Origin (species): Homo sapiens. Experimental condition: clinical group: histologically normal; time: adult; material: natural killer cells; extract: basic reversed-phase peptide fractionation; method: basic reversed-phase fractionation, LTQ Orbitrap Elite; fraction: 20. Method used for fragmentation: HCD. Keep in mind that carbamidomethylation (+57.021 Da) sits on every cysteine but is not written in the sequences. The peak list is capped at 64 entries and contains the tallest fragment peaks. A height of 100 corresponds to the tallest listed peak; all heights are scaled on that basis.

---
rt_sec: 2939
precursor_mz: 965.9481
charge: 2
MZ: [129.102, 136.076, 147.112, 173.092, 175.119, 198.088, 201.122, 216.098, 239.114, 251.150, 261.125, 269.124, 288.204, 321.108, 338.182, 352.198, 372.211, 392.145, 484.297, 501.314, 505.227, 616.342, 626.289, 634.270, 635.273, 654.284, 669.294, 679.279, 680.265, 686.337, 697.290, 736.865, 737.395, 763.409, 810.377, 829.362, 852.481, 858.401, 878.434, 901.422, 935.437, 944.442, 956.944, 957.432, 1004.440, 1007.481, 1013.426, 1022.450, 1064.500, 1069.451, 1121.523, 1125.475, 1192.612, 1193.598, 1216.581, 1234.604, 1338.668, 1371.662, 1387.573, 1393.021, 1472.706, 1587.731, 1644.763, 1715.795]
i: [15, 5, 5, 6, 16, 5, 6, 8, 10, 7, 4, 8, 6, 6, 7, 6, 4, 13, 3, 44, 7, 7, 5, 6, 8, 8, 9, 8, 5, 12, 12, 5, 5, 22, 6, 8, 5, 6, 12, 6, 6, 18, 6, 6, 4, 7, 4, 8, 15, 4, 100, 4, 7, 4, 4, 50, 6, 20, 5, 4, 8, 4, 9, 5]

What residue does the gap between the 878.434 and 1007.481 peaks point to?
The match is glutamate (E): gap 129.047, residue mass 129.043.

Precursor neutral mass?
Evaluating 2 × (m/z − 1.00728) gives 1929.882 Da.

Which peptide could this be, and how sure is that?
(+43.01)-ATAGDTHLGGEDFDNRLV
Match confidence: 99%

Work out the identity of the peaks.
173.09 (TA internal) | 198.09 (b_2-H2O) | 216.10 (b_2) | 239.11 (TH internal) | 251.15 (HL internal) | 269.12 (b_3-H2O) | 352.20 (THL internal) | 392.15 (EDF internal) | 501.31 (y_4) | 616.34 (y_5) | 669.29 (a_7) | 679.28 (b_7-H2O) | 686.34 (y_12²⁺) | 697.29 (b_7) | 736.87 (y_13²⁺) | 763.41 (y_6) | 810.38 (b_8) | 858.40 (y_16²⁺) | 878.43 (y_7) | 956.94 (prec-H2O²⁺) | 957.43 (prec-NH3²⁺) | 1007.48 (y_8) | 1064.50 (y_9) | 1121.52 (y_10) | 1234.60 (y_11) | 1371.66 (y_12) | 1472.71 (y_13) | 1587.73 (y_14) | 1644.76 (y_15) | 1715.80 (y_16)

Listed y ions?
y4, y5, y6, y7, y8, y9, y10, y11, y12, y13, y14, y15 and y16.

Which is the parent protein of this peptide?
Heat shock 70 kDa protein 1-like (HSPA1L, P34931), residues 223 to 240 (not unique: other genes encoding it, 4).